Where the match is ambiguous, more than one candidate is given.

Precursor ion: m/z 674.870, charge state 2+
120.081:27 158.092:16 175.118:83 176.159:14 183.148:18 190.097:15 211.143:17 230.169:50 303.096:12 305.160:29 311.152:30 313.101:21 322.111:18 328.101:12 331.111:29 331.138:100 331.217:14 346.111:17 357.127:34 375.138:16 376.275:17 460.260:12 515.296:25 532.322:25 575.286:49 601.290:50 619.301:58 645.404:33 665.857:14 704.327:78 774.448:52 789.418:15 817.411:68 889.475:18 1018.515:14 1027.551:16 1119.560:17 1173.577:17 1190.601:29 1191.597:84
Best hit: (tmt)-TEDEIPIFR [near certain]
Elemental formula: C58[13C]4H98N13[15N]O19; Calculated monoisotopic mass: 1347.7237 Da; Share of listed intensity explained: 53%; Bond coverage: 7 of 8; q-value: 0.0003; Organism: Nematostella vectensis
Identified fragments: 120.081: immonium F; 158.092: y1-NH3; 175.118: y1; 183.148: internal-IP-CO; 211.143: internal-IP; 230.169: tag ion; 305.160: y2-NH3; 331.217: b1; 460.260: b2; 515.296: y4-NH3; 532.322: y4; 575.286: b3; 645.404: y5; 665.857: precursor-H2O 2+; 704.327: b4; 774.448: y6; 789.418: a5; 817.411: b5; 889.475: y7; 1018.515: y8; 1027.551: b7

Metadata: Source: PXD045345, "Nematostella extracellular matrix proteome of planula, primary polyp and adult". Sample organism: Nematostella vectensis. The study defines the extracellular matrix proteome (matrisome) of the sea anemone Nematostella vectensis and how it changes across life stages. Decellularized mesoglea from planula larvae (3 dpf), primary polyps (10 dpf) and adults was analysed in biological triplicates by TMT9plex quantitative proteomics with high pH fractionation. Conditions of this sample: material: decellularized mesoglea (extracellular matrix). Proteins were proteolysed with trypsin. MS instrument: Q Exactive.